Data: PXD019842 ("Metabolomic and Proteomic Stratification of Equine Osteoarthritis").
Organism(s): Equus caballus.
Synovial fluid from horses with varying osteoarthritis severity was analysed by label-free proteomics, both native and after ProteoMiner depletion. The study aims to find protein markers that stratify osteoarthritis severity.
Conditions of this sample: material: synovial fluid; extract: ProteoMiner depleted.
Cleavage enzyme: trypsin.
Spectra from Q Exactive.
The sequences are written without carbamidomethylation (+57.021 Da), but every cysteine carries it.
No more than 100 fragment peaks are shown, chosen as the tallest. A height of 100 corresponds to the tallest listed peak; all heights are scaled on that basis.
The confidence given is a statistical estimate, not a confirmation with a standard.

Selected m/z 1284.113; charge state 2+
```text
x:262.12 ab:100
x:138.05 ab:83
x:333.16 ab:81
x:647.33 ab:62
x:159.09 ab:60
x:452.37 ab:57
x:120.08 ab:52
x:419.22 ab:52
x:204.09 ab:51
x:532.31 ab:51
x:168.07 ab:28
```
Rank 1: FNAWTAQSNSASEWLQVDLGSQK - tentative
Neutral mass: 2566.211 Da
Identified fragments: 262.12 [b2], 333.16 [b3], 647.33 [y6], 159.09 [immonium W], 120.08 [immonium F], 419.22 [y4], 532.31 [y5]